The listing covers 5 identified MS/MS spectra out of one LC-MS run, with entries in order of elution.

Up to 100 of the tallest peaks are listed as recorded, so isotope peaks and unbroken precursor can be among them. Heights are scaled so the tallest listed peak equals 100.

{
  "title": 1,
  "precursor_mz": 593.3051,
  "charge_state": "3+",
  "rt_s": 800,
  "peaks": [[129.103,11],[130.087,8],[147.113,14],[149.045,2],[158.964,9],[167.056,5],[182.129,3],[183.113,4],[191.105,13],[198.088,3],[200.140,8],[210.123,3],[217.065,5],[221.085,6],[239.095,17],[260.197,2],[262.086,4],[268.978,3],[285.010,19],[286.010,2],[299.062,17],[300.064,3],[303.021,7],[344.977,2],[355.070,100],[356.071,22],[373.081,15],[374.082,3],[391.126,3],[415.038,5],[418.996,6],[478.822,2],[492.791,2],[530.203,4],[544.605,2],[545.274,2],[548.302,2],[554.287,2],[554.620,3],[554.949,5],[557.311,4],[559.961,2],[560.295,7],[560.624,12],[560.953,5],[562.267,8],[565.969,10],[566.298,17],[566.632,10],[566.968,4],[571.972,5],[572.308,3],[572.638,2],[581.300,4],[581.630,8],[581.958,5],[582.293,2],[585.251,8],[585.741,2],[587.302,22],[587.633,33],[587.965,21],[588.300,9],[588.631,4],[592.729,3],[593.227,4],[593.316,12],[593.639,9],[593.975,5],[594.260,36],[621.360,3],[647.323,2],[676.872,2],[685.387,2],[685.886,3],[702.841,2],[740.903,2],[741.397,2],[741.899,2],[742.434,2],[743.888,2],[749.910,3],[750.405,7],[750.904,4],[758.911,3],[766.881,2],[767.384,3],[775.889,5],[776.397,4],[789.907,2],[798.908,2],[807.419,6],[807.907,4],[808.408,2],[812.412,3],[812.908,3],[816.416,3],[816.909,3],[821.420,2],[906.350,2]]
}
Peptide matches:
1. M[Oxidation]NEEKEELKKQVEK, 90%
Calculated monoisotopic mass: 1776.8928 Da
Precursor error: +0.4 ppm
Intensity explained: 26%
Residues the ladder does not order: M1-N2, E4-E7, L8-E13
Peaks accounted for: y1-H2O at 129.103, y1-NH3 at 130.087, y1 at 147.113, b2-CH4SO at 198.088, b2 at 262.086, b3 at 391.126, y8-NH3++ at 492.791, y9-NH3++ at 557.311, parent-CH4SO+++ at 571.972, parent-CH4SO+++ isotope at 572.308, parent-CH4SO+++ 2nd isotope at 572.638, parent-H2O+++ at 587.302, parent-NH3+++ at 587.633, parent-NH3+++ isotope at 587.965, parent-NH3+++ 2nd isotope at 588.300, parent-NH3+++ 3rd isotope at 588.631, y10-NH3++ at 621.360, y11-H2O++ at 685.387, y11-NH3++ at 685.886, y6-NH3 at 742.434, y12-H2O++ at 749.910, y12-NH3++ at 750.405, y12-NH3++ isotope at 750.904, y12++ at 758.911, y13-NH3++ at 807.419, b13++ at 816.416, b7 at 906.350

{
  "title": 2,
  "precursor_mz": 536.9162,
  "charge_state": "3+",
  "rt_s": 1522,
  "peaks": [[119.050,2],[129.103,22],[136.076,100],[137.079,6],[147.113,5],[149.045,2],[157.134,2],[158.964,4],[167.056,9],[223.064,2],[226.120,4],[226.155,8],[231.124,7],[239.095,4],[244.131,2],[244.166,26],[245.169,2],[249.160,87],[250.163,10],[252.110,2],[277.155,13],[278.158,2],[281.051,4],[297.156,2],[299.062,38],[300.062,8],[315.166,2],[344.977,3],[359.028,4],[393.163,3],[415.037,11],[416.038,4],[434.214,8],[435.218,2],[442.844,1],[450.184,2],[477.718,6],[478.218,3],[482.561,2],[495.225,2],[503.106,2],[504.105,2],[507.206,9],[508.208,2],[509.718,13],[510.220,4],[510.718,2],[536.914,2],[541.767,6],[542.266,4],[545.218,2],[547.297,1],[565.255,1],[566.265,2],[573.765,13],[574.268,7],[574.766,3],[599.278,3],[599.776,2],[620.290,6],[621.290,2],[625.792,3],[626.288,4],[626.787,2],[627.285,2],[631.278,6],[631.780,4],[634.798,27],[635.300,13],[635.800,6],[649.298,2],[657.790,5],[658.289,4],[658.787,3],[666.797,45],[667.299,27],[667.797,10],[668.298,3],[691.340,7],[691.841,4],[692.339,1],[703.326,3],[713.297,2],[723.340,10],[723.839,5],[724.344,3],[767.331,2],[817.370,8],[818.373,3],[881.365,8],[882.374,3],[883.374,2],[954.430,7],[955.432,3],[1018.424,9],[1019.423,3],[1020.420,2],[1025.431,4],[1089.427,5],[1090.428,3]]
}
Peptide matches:
1. YIADKHNM[+15.9949]LGGC[+45.9877]PK, 90%
Peaks accounted for: y1-H2O at 129.103, imm Y at 136.076, imm Y isotope at 137.079, y1 at 147.113, y2-H2O at 226.155, internal DK at 244.131, y2 at 244.166, y2 isotope at 245.169, a2 at 249.160, a2 isotope at 250.163, internal HN at 252.110, b2 at 277.155, b2 isotope at 278.158, internal ADK at 315.166, y3 at 393.163, y4 at 450.184, y9-CH4SO++ at 477.718, y9-CH4SO++ isotope at 478.218, y13+++ at 482.561, b8++ at 495.225, y5 at 507.206, y5 isotope at 508.208, y9++ at 509.718, y9++ isotope at 510.220, y9++ 2nd isotope at 510.718, parent+++ at 536.914, y10-CH4SO++ at 541.767, y10-CH4SO++ isotope at 542.266, y10-NH3++ at 565.255, y10++ at 573.765, y10++ isotope at 574.268, y10++ 2nd isotope at 574.766, y11-CH4SO++ at 599.278, y11-CH4SO++ isotope at 599.776, y6 at 620.290, y6 isotope at 621.290, y11++ at 631.278, y11++ isotope at 631.780, y12-CH4SO++ at 634.798, y12-CH4SO++ isotope at 635.300, y12-CH4SO++ 2nd isotope at 635.800, y12-H2O++ at 657.790, y12-H2O++ isotope at 658.289, y12-H2O++ 2nd isotope at 658.787, y12++ at 666.797, y12++ isotope at 667.299, y12++ 2nd isotope at 667.797, y12++ 3rd isotope at 668.298, y13-CH4SO++ at 691.340, y13-CH4SO++ isotope at 691.841, y13-CH4SO++ 2nd isotope at 692.339, y7-CH4SO at 703.326, y13++ at 723.340, y13++ isotope at 723.839, y13++ 2nd isotope at 724.344, y7 at 767.331, y8-CH4SO at 817.370, y8-CH4SO isotope at 818.373, y8 at 881.365, y8 isotope at 882.374, y8 2nd isotope at 883.374, y9-CH4SO at 954.430, y9-CH4SO isotope at 955.432, y9 at 1018.424, y9 isotope at 1019.423, y9 2nd isotope at 1020.420

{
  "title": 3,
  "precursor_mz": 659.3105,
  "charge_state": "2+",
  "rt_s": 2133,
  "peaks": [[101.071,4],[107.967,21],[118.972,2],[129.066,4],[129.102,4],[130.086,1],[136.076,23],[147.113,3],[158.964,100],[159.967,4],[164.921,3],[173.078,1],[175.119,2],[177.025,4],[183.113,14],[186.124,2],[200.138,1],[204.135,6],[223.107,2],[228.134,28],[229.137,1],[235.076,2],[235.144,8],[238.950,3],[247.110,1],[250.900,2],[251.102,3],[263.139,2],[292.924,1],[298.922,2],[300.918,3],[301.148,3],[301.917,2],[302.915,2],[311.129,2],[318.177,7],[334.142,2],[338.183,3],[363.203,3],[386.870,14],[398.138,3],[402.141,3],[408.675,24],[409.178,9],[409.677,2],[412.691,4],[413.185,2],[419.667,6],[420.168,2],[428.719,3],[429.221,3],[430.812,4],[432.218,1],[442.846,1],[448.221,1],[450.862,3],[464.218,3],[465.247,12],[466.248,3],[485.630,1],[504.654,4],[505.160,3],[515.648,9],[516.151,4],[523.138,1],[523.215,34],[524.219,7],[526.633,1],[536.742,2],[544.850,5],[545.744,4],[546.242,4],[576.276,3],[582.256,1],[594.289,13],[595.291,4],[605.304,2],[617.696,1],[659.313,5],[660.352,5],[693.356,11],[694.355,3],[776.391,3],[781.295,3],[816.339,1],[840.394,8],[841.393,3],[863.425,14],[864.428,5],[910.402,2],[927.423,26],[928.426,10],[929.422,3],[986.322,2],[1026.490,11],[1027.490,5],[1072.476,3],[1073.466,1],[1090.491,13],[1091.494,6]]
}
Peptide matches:
1. GAVYSM[Oxidation]VEFNGK, 99%
Calculated monoisotopic mass: 1316.6071 Da
Precursor error: -0.5 ppm
Intensity explained: 44%
Residues the ladder does not order: G1-A2
Peaks accounted for: a2 at 101.071, b2 at 129.066, y1-H2O at 129.102, y1-NH3 at 130.086, imm Y at 136.076, y1 at 147.113, y2-H2O at 186.124, a3 at 200.138, y2 at 204.135, b3 at 228.134, b3 isotope at 229.137, y3-NH3 at 301.148, y3 at 318.177, internal SM[Oxidation]V at 334.142, internal YSM[Oxidation] at 398.138, y8-CH4SO++ at 432.218, y4-NH3 at 448.221, y8++ at 464.218, y4 at 465.247, y4 isotope at 466.248, y9-H2O++ at 536.742, y9++ at 545.744, y9++ isotope at 546.242, y5-H2O at 576.276, y5 at 594.289, y5 isotope at 595.291, parent++ at 659.313, y6 at 693.356, y6 isotope at 694.355, y7-CH4SO at 776.391, y7 at 840.394, y7 isotope at 841.393, y8-CH4SO at 863.425, y8-CH4SO isotope at 864.428, y8-NH3 at 910.402, y8 at 927.423, y8 isotope at 928.426, y8 2nd isotope at 929.422, y9-CH4SO at 1026.490, y9-CH4SO isotope at 1027.490, y9-H2O at 1072.476, y9-NH3 at 1073.466, y9 at 1090.491, y9 isotope at 1091.494

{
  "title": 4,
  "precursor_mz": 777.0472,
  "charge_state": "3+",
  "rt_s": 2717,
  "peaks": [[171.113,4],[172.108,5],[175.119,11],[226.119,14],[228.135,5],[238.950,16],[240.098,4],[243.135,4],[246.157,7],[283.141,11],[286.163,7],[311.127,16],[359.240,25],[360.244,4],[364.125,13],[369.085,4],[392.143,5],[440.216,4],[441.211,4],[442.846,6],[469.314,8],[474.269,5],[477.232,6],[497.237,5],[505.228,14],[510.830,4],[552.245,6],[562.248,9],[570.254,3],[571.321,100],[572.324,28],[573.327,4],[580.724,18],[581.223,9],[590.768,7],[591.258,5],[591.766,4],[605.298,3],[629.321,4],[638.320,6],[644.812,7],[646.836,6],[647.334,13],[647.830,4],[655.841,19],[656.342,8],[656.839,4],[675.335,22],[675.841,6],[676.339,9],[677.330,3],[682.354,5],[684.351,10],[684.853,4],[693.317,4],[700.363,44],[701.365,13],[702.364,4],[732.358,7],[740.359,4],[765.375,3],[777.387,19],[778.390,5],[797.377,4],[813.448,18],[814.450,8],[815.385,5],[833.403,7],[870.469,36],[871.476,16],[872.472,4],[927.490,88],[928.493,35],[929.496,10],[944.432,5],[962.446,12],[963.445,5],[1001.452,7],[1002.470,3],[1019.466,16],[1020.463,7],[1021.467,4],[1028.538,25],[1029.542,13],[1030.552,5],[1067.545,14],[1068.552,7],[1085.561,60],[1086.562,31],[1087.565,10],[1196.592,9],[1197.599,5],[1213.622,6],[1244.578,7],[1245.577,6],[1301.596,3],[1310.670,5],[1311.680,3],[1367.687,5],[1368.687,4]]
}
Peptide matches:
1. GC[+45.9877]KGLGLGTEGPQGTGGLEPDLAR, 90%
Peaks accounted for: internal GL at 171.113, y1 at 175.119, internal PQ at 226.119, internal GLG at 228.135, internal LE at 243.135, y2 at 246.157, internal GPQ at 283.141, y5++ at 286.163, y3 at 359.240, y3 isotope at 360.244, b4 at 392.143, internal PQGTG at 441.211, y4 at 474.269, a5 at 477.232, b5 at 505.228, b6 at 562.248, y5 at 571.321, y5 isotope at 572.324, y5 2nd isotope at 573.327, y13-H2O++ at 646.836, a7 at 647.334, y13++ at 655.841, y13++ isotope at 656.342, y13++ 2nd isotope at 656.839, b7 at 675.335, b7 isotope at 676.339, y6-H2O at 682.354, y14++ at 684.351, y14++ isotope at 684.853, b15-NH3++ at 693.317, y6 at 700.363, y6 isotope at 701.365, y6 2nd isotope at 702.364, b8 at 732.358, y15-NH3++ at 740.359, y7 at 813.448, y7 isotope at 814.450, b18++ at 815.385, b9 at 833.403, y8 at 870.469, y8 isotope at 871.476, y8 2nd isotope at 872.472, y9 at 927.490, y9 isotope at 928.493, y9 2nd isotope at 929.496, b10-H2O at 944.432, b10 at 962.446, b10 isotope at 963.445, b11-H2O at 1001.452, b11 at 1019.466, b11 isotope at 1020.463, b11 2nd isotope at 1021.467, y10 at 1028.538, y10 isotope at 1029.542, y10 2nd isotope at 1030.552, y11-H2O at 1067.545, y11-H2O isotope at 1068.552, y11 at 1085.561, y11 isotope at 1086.562, y11 2nd isotope at 1087.565, y12-NH3 at 1196.592, y12-NH3 isotope at 1197.599, y12 at 1213.622, b13 at 1244.578, b13 isotope at 1245.577, b14 at 1301.596, y13 at 1310.670, y13 isotope at 1311.680, y14 at 1367.687, y14 isotope at 1368.687

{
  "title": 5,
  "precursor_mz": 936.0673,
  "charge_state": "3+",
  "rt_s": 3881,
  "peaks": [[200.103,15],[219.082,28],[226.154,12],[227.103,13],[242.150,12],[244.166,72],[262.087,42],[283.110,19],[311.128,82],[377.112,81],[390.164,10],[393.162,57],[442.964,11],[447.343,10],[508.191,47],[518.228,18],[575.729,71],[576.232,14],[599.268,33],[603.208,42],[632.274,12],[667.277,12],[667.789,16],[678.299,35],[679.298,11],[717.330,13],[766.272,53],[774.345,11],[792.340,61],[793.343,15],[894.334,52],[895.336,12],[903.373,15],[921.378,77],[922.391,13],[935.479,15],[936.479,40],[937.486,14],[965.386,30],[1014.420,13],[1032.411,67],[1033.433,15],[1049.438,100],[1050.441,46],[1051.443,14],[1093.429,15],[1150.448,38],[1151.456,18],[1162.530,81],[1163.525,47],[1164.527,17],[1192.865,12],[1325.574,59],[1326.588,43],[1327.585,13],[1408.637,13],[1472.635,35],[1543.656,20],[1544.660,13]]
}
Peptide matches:
1. M[+15.9949]NDPEYQAQGLAM[+15.9949]YLQENGIDC[+45.9877]PK, 90%
Peaks accounted for: internal QA at 200.103, internal AM[+15.9949] at 219.082, y2-H2O at 226.154, internal PE at 227.103, internal LQ at 242.150, y2 at 244.166, b2 at 262.087, b3 at 377.112, internal PEY at 390.164, y3 at 393.162, y4 at 508.191, internal PEYQ at 518.228, b5 at 603.208, y6 at 678.299, y6 isotope at 679.298, b6 at 766.272, y7 at 792.340, y7 isotope at 793.343, b7 at 894.334, b7 isotope at 895.336, y8-H2O at 903.373, y8 at 921.378, y9-NH3 at 1032.411, y9 at 1049.438, y9 isotope at 1050.441, y9 2nd isotope at 1051.443, b9 at 1093.429, b10 at 1150.448, b10 isotope at 1151.456, y10 at 1162.530, y10 isotope at 1163.525, y10 2nd isotope at 1164.527, y11 at 1325.574, y11 isotope at 1326.588, y11 2nd isotope at 1327.585, y12 at 1472.635, y13 at 1543.656, y13 isotope at 1544.660

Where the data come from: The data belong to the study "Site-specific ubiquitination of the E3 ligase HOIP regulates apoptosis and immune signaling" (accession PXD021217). The biological source of the sample is Homo sapiens. The study asks how site-specific ubiquitination of the LUBAC catalytic subunit HOIP regulates TNF-induced NF-kB signalling and apoptosis. For mass spectrometry, Myc-HOIP was expressed in HEK293T cells with or without OTULIN (wild type or catalytically inactive C129A), linear-ubiquitinated proteins were pulled down with a GST-linear TUBE, and gel regions at and above the HOIP band were digested to map HOIP ubiquitination sites. Sample conditions: strain: HEK293T; material: cells; extract: GST-linear TUBE pulldown, in-gel tryptic digest. Protein digestion was performed with trypsin. Measured on Q Exactive (HCD).